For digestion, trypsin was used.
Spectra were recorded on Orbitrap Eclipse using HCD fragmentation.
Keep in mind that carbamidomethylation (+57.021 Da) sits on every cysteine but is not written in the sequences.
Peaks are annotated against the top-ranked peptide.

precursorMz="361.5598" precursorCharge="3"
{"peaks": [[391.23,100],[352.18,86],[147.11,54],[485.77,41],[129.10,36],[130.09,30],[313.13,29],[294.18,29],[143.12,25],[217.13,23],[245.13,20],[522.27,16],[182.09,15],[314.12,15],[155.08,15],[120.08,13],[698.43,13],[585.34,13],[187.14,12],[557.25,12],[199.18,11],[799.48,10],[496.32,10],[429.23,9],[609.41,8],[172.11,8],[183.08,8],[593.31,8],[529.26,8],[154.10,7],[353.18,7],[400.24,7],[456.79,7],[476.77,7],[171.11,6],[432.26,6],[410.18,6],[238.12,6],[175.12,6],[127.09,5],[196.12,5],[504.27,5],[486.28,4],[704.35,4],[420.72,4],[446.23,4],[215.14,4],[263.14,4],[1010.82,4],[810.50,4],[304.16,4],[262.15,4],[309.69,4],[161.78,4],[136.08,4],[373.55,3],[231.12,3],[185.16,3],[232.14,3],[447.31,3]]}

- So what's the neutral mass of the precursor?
  1081.658 Da, obtained as 3 × (m/z − 1.00728).

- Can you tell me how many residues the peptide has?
  10 amino acid residues.

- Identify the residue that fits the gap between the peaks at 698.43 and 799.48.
  Taking the difference yields 101.05, in agreement with threonine (T), residue mass 101.05.

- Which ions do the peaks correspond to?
  147.11 = y1 | 585.34 = y5 | 698.43 = y6 | 799.48 = y7 | 400.24 = y7++ | 456.79 = y8++ | 171.11 = b2 | 129.10 = y1-H2O | 130.09 = y1-NH3 | 391.23 = y7-H2O++ | 143.12 = a2

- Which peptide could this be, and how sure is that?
  AVITIQRPGK
Conf.: 0.99

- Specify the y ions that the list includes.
  y1, y5, y6, y7 and y8.

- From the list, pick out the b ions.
  b2.

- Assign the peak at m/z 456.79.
  The ion at m/z 456.79 is y8++, corresponding to the last 8 residues (ITIQRPGK), charge 2+.

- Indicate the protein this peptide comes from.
  Laminin subunit beta-1 (H671_5g13632, A0A061I094), residues 701 to 710 (not unique: other genes encoding it, 2).